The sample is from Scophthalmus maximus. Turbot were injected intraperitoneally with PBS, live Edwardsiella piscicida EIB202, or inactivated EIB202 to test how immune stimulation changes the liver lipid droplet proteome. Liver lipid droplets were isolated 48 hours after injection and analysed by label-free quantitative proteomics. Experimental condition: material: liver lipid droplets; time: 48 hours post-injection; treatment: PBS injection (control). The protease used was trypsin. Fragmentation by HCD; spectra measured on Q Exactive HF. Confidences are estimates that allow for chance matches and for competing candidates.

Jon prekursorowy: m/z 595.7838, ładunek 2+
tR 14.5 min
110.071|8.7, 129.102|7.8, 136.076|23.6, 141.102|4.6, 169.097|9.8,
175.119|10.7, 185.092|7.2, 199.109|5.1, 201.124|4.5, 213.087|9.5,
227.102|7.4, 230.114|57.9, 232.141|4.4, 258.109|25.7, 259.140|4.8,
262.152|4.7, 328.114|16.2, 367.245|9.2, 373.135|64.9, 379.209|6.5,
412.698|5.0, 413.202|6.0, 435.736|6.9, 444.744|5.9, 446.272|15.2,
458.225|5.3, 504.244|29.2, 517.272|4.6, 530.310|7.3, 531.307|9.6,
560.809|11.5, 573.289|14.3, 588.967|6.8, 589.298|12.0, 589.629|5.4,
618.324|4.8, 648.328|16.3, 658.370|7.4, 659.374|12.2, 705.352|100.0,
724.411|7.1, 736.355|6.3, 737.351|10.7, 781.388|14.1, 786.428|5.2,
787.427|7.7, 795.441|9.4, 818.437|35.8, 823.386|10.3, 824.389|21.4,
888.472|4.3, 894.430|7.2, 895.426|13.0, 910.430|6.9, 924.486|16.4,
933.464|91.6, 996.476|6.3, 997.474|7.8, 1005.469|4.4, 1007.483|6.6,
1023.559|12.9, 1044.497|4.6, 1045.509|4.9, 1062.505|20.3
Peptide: [Carbamidomethyl]-AEDIGSDALSR
Probability: 0.85
PTMs: carbamidomethylation on the N-terminus; Chemical formula: C47H79N15O21; Monoisotopic mass: 1189.5575 Da; Error: -3.7 ppm; Bonds covered: 8 of 10; Source protein: Alpha-type globin isoform 2 (SMAX5B_020868, A0A2U9CRB9); Residues: 23-33; Organism: Scophthalmus maximus; Observed mass: 1189.553 Da; Order not shown by the fragments: S6-D7, A8-L9
What each peak is:
110.071|8.7 (none), 129.102|7.8 (none), 136.076|23.6 (none), 141.102|4.6 (none), 169.097|9.8 (none),
175.119|10.7 (y1), 185.092|7.2 (none), 199.109|5.1 (none), 201.124|4.5 (int. LS), 213.087|9.5 (none),
227.102|7.4 (none), 230.114|57.9 (a2), 232.141|4.4 (none), 258.109|25.7 (b2), 259.140|4.8 (none),
262.152|4.7 (y2), 328.114|16.2 (none), 367.245|9.2 (none), 373.135|64.9 (b3), 379.209|6.5 (none),
412.698|5.0 (none), 413.202|6.0 (none), 435.736|6.9 (none), 444.744|5.9 (none), 446.272|15.2 (y4),
458.225|5.3 (none), 504.244|29.2 (none), 517.272|4.6 (none), 530.310|7.3 (none), 531.307|9.6 (none),
560.809|11.5 (none), 573.289|14.3 (none), 588.967|6.8 (none), 589.298|12.0 (none), 589.629|5.4 (none),
618.324|4.8 (none), 648.328|16.3 (y6), 658.370|7.4 (none), 659.374|12.2 (none), 705.352|100.0 (y7),
724.411|7.1 (none), 736.355|6.3 (none), 737.351|10.7 (none), 781.388|14.1 (none), 786.428|5.2 (none),
787.427|7.7 (none), 795.441|9.4 (none), 818.437|35.8 (y8), 823.386|10.3 (none), 824.389|21.4 (none),
888.472|4.3 (none), 894.430|7.2 (none), 895.426|13.0 (none), 910.430|6.9 (none), 924.486|16.4 (none),
933.464|91.6 (y9), 996.476|6.3 (none), 997.474|7.8 (none), 1005.469|4.4 (none), 1007.483|6.6 (none),
1023.559|12.9 (none), 1044.497|4.6 (y10-H2O), 1045.509|4.9 (y10-H2O iso1), 1062.505|20.3 (y10)